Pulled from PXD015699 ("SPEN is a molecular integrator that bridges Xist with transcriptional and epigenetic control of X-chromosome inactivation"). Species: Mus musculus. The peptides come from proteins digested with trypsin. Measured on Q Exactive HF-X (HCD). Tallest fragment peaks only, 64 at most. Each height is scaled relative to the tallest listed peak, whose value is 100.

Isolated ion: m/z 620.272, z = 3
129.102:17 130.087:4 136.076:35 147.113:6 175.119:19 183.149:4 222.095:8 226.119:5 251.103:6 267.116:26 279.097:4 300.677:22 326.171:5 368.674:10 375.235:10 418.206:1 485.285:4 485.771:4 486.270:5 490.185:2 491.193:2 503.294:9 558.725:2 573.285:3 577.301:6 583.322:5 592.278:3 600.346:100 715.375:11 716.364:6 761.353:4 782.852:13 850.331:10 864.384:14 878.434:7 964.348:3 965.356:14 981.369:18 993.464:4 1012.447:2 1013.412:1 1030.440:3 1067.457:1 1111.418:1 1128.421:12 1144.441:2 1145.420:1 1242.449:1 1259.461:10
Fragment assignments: imm Y 136.076; y1 175.119; internal-PQ 226.119; internal-DY-CO 251.103; a2 267.116; internal-DY 279.097; y5²⁺ 300.677; y3 375.235; y4-H2O 485.285; y4-NH3 486.270; b8²⁺ 491.193; y4 503.294; y5-NH3 583.322; y5 600.346; y6 715.375; y13²⁺ 782.852; y14²⁺ 864.384; y7 878.434; b8-NH3 964.348; b8 981.369; y8 993.464; b9 1144.441; b10 1259.461
Proposed sequence: MYGRDNEDYDPQTVR (confident, 99%)
PTMs: none; Chemical formula: C77H115N23O29S; Theoretical neutral mass: 1857.7952 Da; Organism: Mus musculus; Order not shown by the fragments: G3-E7, T13-V14